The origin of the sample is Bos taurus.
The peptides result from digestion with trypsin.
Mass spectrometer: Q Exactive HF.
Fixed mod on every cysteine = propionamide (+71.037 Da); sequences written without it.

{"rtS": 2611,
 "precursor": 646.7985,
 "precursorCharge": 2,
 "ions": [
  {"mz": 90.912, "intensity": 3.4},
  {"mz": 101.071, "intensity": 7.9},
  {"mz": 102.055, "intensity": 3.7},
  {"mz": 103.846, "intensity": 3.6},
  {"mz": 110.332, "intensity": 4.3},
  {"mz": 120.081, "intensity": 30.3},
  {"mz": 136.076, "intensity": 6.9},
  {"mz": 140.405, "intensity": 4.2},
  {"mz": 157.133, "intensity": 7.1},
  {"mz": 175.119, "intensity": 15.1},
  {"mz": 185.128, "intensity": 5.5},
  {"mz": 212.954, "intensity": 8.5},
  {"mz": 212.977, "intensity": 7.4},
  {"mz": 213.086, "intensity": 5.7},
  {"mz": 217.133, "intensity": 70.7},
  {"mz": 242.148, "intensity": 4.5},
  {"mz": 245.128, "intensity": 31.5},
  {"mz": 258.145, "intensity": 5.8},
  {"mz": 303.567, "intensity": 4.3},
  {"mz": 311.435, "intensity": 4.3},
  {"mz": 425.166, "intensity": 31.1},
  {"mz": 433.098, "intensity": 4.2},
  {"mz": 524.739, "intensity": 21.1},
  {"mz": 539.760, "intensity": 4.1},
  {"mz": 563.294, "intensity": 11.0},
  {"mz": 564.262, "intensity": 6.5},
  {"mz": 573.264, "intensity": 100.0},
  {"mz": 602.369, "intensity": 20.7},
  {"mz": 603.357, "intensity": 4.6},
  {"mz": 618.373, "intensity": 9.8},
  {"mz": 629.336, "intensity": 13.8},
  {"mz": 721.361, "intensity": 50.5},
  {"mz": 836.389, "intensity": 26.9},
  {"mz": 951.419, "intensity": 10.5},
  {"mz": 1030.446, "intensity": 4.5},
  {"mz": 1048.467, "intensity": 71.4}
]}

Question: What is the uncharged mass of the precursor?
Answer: Mass (neutral) 1291.582 Da, computed as (m/z − 1.00728) × 2.

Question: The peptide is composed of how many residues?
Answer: The peptide has 12 residues.

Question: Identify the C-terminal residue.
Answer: Arginine [R].

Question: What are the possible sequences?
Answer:
  FPPDN(+0.98)SAPYGAR, probability 0.99

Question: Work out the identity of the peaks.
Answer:
y(11) 2+	573.264
y(10)	1048.467
a(2)	217.133
y(7)	721.361
b(2)	245.128
internal PPDN(+0.98)	425.166
immonium F	120.081
y(8)	836.389
y(10) 2+	524.739
y(1)	175.119
y(5)	563.294
y(9)	951.419
immonium Y	136.076
y(11)-H2O 2+	564.262
internal PD	213.086

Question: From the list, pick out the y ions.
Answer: y1, y5, y7, y8, y9, y10 and y11.

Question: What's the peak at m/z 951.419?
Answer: The ion at m/z 951.419 is y(9), corresponding to the last 9 residues (DNSAPYGAR), charge 1+.

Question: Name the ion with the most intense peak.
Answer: m/z 573.264 is y(11) 2+: the last 11 residues (PPDNSAPYGAR), charge 2+.